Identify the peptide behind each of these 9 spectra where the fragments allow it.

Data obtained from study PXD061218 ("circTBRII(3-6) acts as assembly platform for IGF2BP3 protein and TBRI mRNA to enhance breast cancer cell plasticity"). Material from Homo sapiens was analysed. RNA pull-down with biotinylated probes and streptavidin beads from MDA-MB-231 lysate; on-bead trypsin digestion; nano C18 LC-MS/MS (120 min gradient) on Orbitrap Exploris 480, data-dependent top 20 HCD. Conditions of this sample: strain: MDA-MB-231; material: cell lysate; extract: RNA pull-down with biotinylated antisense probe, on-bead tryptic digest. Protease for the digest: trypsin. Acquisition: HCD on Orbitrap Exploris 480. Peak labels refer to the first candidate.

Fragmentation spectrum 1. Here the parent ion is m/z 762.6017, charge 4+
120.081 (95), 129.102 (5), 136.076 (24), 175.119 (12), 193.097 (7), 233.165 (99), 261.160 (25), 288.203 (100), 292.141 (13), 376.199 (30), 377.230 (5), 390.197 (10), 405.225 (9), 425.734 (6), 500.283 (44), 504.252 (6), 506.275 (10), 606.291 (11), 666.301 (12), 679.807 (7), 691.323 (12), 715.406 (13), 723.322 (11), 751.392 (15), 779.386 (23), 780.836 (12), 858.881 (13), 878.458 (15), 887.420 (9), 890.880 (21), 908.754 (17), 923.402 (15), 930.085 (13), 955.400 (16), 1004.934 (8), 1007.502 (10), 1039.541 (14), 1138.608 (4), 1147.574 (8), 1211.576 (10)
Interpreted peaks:
- 120.08: Imm-F
- 136.08: Imm-Y
- 175.12: y(1)
- 233.17: a(2)
- 261.16: b(2)
- 288.20: y(2)
- 292.14: int(PGH)
- 405.23: int(LPGH)
- 500.28: y(4)
- 679.81: y(11)^2
- 715.41: y(6)
- 723.32: y(12)^2
- 780.84: y(13)^2
- 890.88: y(15)^2
- 955.40: y(16)^2
- 1004.93: y(17)^2
- 1039.54: b(10)
- 1138.61: b(11)
Match: FLPGHLGM(ox)GLVEGYDSMGYEM(diox)SKPDLR (prob. 20%) / FLPGHLGM(ox)GLVEGYDSM(diox)GYEMSKPDLR (prob. 10%) / FLP(ox)GHLGMGLVEGYDSMGYEM(diox)SKPDLR (prob. 10%) / something unlisted (prob. 60%)
Neutral mass: 3046.378 Da

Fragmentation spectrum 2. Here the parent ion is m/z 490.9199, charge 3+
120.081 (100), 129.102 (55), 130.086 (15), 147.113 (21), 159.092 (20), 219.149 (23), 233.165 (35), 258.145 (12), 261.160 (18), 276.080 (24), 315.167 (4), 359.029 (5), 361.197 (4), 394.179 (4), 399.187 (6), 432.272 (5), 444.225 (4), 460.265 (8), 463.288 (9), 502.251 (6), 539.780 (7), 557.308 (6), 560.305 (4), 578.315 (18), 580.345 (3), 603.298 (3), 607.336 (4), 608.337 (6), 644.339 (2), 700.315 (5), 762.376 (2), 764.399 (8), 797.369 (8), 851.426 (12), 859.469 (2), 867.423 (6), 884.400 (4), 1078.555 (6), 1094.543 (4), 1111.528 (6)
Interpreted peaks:
- 120.08: Imm-F
- 129.10: y(1)-18
- 130.09: y(1)-17
- 147.11: y(1)
- 233.17: a(2)
- 258.15: y(2)-18
- 261.16: b(2)
- 315.17: int(GGLS)
- 399.19: y(7)^2
- 502.25: y(4)
- 603.30: y(5)
- 700.32: y(6)
- 797.37: y(7)
- 884.40: y(8)
- 1111.53: y(11)
Match: IFVGGLSPD(-h2o)TPEEK (prob. 85%) / IFVGGLSPDT(-h2o)PEEK (prob. 5%)
Precursor error: -1.6 ppm
Share of listed intensity explained: 60%
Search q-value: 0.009
Species: Homo sapiens
Neutral mass: 1469.738 Da

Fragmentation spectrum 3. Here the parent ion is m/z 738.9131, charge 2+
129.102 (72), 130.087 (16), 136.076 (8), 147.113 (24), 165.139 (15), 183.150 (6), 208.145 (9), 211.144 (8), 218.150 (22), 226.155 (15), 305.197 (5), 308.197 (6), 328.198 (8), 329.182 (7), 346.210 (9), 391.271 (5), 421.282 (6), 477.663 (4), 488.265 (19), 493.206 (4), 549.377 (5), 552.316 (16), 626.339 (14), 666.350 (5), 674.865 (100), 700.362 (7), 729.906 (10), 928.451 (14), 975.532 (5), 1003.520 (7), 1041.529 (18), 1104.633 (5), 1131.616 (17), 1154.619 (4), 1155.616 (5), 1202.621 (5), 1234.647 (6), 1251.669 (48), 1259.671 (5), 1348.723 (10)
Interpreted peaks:
- 129.10: y(1)-18
- 130.09: y(1)-17
- 147.11: y(1)
- 183.15: int(PL-28)
- 208.15: b(2)-18
- 211.14: int(PL)
- 218.15: y(2)
- 226.16: b(2)
- 305.20: b(3)-18
- 308.20: int(PPL)
- 328.20: y(3)-18
- 329.18: y(3)-17
- 346.21: y(3)
- 421.28: int(PPLL)
- 549.38: b(5)
- 552.32: int(PLLNN)
- 626.34: y(12)^2
- 666.35: y(13)-17^2
- 674.87: y(13)^2
- 700.36: y(7)
- 729.91: precursor-18^2
- 928.45: y(9)
- 1041.53: y(10)
- 1131.62: b(11)
- 1154.62: y(11)
- 1155.62: y(11) M+1
- 1234.65: y(12)-17
- 1251.67: y(12)
- 1259.67: b(12)
- 1348.72: y(13)
Match: KPPLLNNAD(-h2o)SVQAK (prob. 45%) / KPPLLNNADS(-h2o)VQAK (prob. 40%) / something unlisted (prob. 15%)
Species: Homo sapiens
Neutral mass: 1475.812 Da

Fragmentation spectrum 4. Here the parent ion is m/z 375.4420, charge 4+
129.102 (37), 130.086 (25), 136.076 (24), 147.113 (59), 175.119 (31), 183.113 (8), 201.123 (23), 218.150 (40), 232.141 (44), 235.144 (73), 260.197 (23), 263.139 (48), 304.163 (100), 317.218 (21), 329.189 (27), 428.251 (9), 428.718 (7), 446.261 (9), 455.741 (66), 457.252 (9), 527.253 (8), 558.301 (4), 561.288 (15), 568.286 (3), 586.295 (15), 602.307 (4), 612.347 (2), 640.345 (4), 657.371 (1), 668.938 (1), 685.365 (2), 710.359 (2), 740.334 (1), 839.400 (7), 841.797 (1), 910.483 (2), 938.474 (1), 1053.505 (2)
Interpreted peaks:
- 129.10: y(1)-18
- 130.09: y(1)-17
- 147.11: y(1)
- 201.12: y(2)-17
- 218.15: y(2)
- 317.22: y(3)
- 428.25: y(4)-18
- 446.26: y(4)
- 457.25: b(4)
- 527.25: b(10)^2
- 558.30: a(5)
- 561.29: y(5)
- 568.29: b(5)-18
- 586.30: b(5)
- 657.37: a(6)
- 685.37: b(6)
- 839.40: b(8)
- 938.47: b(9)
- 1053.51: b(10)
Match: RKGDEVD(-h2o)GVDEVAK (prob. 85%) / something unlisted (prob. 15%)
Precursor error: -2.3 ppm
Share of listed intensity explained: 38%
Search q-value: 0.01
Species: Homo sapiens
Neutral mass: 1497.739 Da

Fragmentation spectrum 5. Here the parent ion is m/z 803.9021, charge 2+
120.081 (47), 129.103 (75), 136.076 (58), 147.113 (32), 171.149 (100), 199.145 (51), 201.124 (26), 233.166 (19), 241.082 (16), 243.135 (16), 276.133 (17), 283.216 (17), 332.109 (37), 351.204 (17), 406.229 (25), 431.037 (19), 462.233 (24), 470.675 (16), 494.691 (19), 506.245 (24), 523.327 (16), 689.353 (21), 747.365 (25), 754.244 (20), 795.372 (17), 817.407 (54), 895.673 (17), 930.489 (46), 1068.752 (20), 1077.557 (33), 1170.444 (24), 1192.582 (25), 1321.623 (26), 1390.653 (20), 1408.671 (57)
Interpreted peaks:
- 120.08: Imm-F
- 129.10: y(1)-18
- 147.11: y(1)
- 171.15: a(2)
- 199.15: b(2)
- 332.11: int(SED)
- 406.23: y(4)
- 689.35: y(7)
- 817.41: y(8)
- 930.49: y(9)
- 1077.56: y(10)
- 1192.58: y(11)
- 1321.62: y(12)
- 1390.65: y(13)-18
- 1408.67: y(13)
Match: VVSEDFLQD(-h2o)VSASTK (prob. 45%) / VVSEDFLQDVS(-h2o)ASTK (prob. 40%) / something unlisted (prob. 15%)
Neutral mass: 1605.790 Da

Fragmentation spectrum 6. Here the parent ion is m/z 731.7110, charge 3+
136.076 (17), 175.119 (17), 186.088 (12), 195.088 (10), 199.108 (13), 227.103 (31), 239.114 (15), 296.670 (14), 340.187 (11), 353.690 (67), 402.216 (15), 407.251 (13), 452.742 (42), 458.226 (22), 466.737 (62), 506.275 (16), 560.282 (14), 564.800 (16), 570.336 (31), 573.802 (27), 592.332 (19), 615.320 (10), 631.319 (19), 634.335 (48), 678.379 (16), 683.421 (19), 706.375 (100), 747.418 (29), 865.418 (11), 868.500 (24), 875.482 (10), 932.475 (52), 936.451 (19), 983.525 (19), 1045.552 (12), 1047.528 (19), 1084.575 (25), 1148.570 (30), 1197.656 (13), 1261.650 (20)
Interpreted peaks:
- 175.12: y(1)
- 186.09: int(NA)
- 199.11: int(PE-28)
- 227.10: int(PE)
- 296.67: b(5)^2
- 340.19: int(PEL)
- 353.69: b(6)^2
- 402.22: b(7)^2
- 458.23: b(8)-17^2
- 466.74: b(8)^2
- 506.28: y(4)
- 564.80: b(10)-18^2
- 570.34: y(5)-64
- 573.80: b(10)^2
- 592.33: b(5)
- 631.32: b(11)^2
- 634.34: y(5)
- 683.42: y(6)-64
- 706.38: b(6)
- 747.42: y(6)
- 868.50: y(8)-64
- 875.48: y(7)
- 932.48: b(8)
- 1045.55: b(9)
- 1047.53: y(9)
- 1084.58: y(10)-64
- 1148.57: y(10)
- 1261.65: y(11)
Match: (fo)-KIHNANPELTDGQIQAM(ox)LR (prob. 85%) / something unlisted (prob. 15%)
Precursor error: +4.7 ppm
Share of listed intensity explained: 80%
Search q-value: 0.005
Species: Homo sapiens
Neutral mass: 2192.111 Da

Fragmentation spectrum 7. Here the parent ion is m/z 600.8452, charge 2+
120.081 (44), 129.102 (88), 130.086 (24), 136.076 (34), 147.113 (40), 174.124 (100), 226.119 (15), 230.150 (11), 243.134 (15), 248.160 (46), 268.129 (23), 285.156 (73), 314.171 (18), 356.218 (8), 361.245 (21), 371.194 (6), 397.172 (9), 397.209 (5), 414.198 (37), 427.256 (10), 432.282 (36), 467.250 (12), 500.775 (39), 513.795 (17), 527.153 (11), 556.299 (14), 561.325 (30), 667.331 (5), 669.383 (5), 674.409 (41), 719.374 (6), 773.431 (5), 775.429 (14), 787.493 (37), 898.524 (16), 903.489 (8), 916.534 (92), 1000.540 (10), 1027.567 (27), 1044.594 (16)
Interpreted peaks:
- 129.10: a(1)
- 130.09: y(1)-17
- 147.11: y(1)
- 230.15: y(2)-18
- 243.13: int(EL)
- 248.16: y(2)
- 268.13: b(2)-17
- 285.16: b(2)
- 314.17: int(LEA)
- 356.22: int(ELL)
- 361.25: y(3)
- 371.19: int(QEL)
- 397.17: b(3)-17
- 414.20: b(3)
- 427.26: int(LLEA)
- 432.28: y(4)
- 513.80: y(9)-18^2
- 561.33: y(5)
- 674.41: y(6)
- 787.49: y(7)
- 898.52: y(8)-18
- 916.53: y(8)
- 1027.57: y(9)-17
- 1044.59: y(9)
Match: K(fo)QELLEALTK (prob. 85%) / (fo)-KQELLEALTK (prob. 5%)
Precursor error: -0.3 ppm
Share of listed intensity explained: 69%
Species: Homo sapiens
Neutral mass: 1199.676 Da

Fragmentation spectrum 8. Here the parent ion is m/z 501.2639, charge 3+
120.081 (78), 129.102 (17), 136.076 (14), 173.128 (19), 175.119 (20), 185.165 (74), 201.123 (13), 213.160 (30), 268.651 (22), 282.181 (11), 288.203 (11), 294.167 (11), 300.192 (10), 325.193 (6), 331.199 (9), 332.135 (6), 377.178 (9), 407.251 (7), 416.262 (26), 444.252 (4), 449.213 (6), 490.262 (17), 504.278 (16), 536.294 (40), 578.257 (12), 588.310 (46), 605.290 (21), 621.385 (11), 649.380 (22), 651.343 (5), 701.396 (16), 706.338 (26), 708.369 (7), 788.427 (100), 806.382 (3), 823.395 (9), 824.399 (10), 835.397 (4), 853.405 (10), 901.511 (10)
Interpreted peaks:
- 120.08: Imm-F
- 175.12: y(1)
- 268.65: b(4)^2
- 294.17: b(2)
- 325.19: b(5)^2
- 377.18: y(3)
- 407.25: b(3)
- 490.26: y(4)
- 536.29: b(4)
- 605.29: y(5)
- 621.39: a(5)
- 649.38: b(5)
- 706.34: y(6)
- 835.40: y(7)-18
- 853.41: y(7)
Match: RHIEIFTDLS(fo)SR (prob. 45%) / RHIEIFTDLSS(fo)R (prob. 45%)
Species: Homo sapiens
Neutral mass: 1500.770 Da

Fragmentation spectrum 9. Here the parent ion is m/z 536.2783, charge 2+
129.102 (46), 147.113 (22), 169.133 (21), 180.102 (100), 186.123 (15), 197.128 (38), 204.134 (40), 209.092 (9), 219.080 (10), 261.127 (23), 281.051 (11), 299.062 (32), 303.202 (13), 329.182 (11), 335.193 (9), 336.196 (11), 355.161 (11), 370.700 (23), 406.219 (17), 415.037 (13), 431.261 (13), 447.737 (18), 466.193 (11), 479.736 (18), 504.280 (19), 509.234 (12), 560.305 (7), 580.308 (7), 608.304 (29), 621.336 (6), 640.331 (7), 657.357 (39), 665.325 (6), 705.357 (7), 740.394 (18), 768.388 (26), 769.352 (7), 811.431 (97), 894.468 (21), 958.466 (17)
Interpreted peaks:
- 129.10: y(1)-18
- 147.11: y(1)
- 186.12: y(2)-18
- 197.13: b(2)-64
- 204.13: y(2)
- 219.08: int(M(ox)A)
- 261.13: b(2)
- 303.20: y(3)
- 329.18: y(6)^2
- 355.16: int(PEQ)
- 370.70: y(7)^2
- 406.22: y(8)^2
- 431.26: y(4)
- 447.74: y(9)-64^2
- 479.74: y(9)^2
- 504.28: precursor-64^2
- 560.31: y(5)
- 640.33: y(6)-17
- 657.36: y(6)
- 705.36: b(7)-64
- 740.39: y(7)
- 769.35: b(7)
- 811.43: y(8)
- 894.47: y(9)-64
- 958.47: y(9)
Match: IM(ox)AT(-h2o)PEQVGK (prob. 90%)
Precursor error: -0.9 ppm
Share of listed intensity explained: 65%
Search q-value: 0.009
Species: Homo sapiens
Neutral mass: 1070.542 Da